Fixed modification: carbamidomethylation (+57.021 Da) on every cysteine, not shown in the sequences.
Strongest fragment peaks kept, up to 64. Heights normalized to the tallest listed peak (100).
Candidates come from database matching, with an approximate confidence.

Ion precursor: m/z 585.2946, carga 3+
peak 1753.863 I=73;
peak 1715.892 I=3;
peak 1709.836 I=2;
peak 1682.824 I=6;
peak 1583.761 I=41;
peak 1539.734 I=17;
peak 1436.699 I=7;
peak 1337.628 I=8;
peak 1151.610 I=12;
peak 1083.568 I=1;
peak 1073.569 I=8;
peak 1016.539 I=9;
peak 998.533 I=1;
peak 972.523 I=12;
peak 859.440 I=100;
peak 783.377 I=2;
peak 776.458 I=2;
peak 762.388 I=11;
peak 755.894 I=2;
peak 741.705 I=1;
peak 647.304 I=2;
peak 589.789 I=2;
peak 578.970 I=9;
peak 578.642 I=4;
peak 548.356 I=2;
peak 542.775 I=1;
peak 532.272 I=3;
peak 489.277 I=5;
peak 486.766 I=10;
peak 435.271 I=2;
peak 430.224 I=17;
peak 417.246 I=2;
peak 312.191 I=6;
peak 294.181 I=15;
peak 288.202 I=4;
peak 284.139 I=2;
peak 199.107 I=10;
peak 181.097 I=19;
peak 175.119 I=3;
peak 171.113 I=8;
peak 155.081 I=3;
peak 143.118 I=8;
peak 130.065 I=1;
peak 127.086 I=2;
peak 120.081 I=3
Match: AVFVDLEPTVIDEIR with a calcium ion in place of two protons (+37.947 Da); the site is not settled
Probability correct: 90%
Protein: Tubulin alpha-4A chain (TUBA4A, P68366); Location: 65-79; Neutral mass: 1752.862 Da
Identified fragments:
175.119	y1
288.202	y2
1436.699	y12
1583.761	y13
1682.824	y14
171.113	b2
417.246	b4
532.272	b5
1337.628	b12
783.377	y13-H2O++
143.118	a2
1753.863	precursor
120.081	imm. F

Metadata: The sample was prepared from Homo sapiens. Jurkat-Raji cell pellets lysed in n-dodecyl-beta-maltoside buffer; PD-1-OST complexes purified on Strep-Tactin Sepharose and eluted with D-biotin; trypsin digestion; Orbitrap Fusion Lumos DDA with HCD for spectral library, quantification by SWATH-MS. Recorded for this sample: strain: Jurkat T cells with Raji B cells; material: cell lysate; extract: Strep-Tactin affinity purification of PD-1 complexes. The sample was digested using trypsin. Instrument | Orbitrap Fusion Lumos. Note that fragments of known charge are reported as if singly charged.